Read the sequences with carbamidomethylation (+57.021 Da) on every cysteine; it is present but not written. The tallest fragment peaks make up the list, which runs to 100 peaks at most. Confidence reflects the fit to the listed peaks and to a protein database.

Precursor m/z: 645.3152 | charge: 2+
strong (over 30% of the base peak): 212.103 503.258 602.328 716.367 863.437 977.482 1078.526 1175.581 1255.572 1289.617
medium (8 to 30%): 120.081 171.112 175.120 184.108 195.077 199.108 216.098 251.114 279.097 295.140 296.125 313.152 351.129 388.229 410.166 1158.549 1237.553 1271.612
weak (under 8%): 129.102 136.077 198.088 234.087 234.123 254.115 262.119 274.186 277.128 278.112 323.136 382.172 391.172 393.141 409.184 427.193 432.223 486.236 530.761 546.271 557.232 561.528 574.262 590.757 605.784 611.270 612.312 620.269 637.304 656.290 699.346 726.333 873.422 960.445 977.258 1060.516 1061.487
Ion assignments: 120.081 [immonium F], 171.112 [internal PT-CO], 175.120 [y1], 184.108 [a2], 195.077 [b2-NH3], 198.088 [internal TN-H2O], 199.108 [internal PT], 212.103 [b2], 216.098 [internal TN], 234.123 [internal NF-CO], 262.119 [internal NF], 274.186 [y2], 295.140 [b3-H2O], 296.125 [b3-NH3], 313.152 [b3], 388.229 [y3], 409.184 [b4-H2O], 410.166 [b4-NH3], 427.193 [b4], 432.223 [y7²⁺], 486.236 [y4-NH3], 503.258 [y4], 530.761 [y9-H2O²⁺], 546.271 [a5], 557.232 [b5-NH3], 574.262 [b5], 602.328 [y5], 699.346 [y6-NH3], 716.367 [y6], 863.437 [y7], 960.445 [y8-NH3], 977.482 [y8], 1060.516 [y9-H2O], 1078.526 [y9], 1158.549 [y10-NH3], 1175.581 [y10], 1289.617 [precursor]
Match: NPTNFNVDNVR
Confidence in the match: 99%
Modified residues: none
Formula: C54H84N18O19
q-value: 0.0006
Protein's organism: Arabidopsis thaliana
Neutral mass: 1288.616 Da

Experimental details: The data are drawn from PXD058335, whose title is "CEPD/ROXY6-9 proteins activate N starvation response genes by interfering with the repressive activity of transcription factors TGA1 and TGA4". Species of origin: Arabidopsis thaliana. The sample: strain: Col-0; material: root; treatment: biotin 150 µM, 1 h; extract: streptavidin pull-down of biotinylated proteins. Digestion protease: trypsin. Acquired on Q Exactive HF. The peak lists were processed by MaxQuant, which moves fragments of known charge to their 1+ m/z.